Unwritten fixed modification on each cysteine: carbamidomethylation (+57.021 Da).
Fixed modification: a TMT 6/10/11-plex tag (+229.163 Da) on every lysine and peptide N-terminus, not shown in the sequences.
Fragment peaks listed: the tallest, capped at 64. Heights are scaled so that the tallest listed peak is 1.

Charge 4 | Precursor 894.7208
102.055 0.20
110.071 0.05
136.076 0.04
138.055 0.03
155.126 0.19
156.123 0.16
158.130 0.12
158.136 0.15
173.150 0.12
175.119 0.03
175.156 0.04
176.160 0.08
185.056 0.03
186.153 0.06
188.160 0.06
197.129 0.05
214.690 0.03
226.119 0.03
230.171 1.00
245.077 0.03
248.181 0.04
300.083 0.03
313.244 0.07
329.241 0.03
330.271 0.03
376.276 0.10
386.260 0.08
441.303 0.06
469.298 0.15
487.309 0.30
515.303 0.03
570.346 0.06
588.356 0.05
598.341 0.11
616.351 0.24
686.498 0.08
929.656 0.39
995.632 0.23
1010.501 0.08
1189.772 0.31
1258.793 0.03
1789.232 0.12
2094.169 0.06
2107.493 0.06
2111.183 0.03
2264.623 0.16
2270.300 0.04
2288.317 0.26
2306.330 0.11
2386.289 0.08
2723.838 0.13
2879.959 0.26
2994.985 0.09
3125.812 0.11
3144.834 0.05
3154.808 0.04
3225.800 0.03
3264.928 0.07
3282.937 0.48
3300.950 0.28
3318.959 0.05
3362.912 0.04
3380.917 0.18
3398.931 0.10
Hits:
1) VKPET[+79.9663]PPRQS[+79.9663]HSGSIS[+79.9663]PYPKVK - 40%
2) VKPET[+79.9663]PPRQSHS[+79.9663]GSIS[+79.9663]PYPKVK - 25%
3) VKPET[+79.9663]PPRQSHSGS[+79.9663]IS[+79.9663]PYPKVK - 5%
4) VKPETPPRQS[+79.9663]HS[+79.9663]GSIS[+79.9663]PYPKVK - 5%
5) none of these - 25%
Localization is not certain.
Precursor neutral mass: 3574.854 Da
Fragment ions for the leading candidate: 376.276 is y1 | 929.656 is y4 | 1189.772 is y6 | 329.241 is b1 | 686.498 is b2 | 1010.501 is b13(2+) | 1258.793 is y7-98 | 995.632 is b5-98 | 102.055 is imm(E) | 110.071 is imm(H) | 136.076 is imm(Y) | 230.171 is whole tag

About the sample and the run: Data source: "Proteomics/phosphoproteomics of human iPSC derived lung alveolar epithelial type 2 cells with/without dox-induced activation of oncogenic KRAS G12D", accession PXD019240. The biological material was derived from Homo sapiens. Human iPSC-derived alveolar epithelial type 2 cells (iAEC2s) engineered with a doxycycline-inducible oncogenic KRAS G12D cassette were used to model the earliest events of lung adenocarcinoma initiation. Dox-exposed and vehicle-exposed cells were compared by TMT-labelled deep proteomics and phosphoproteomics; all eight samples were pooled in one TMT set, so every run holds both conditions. The sample: strain: iPSC line with NKX2-1 GFP and SFTPC tdTomato reporters; material: iPSC-derived alveolar epithelial type 2 cells; genotype: doxycycline-inducible KRAS G12D in AAVS1; extract: phosphopeptide enrichment; tmt mix: doxycycline vs vehicle. Digestion enzyme: trypsin. The data come from Q Exactive HF-X. Where isotope peaks gave a fragment's charge, it was converted to its singly charged m/z.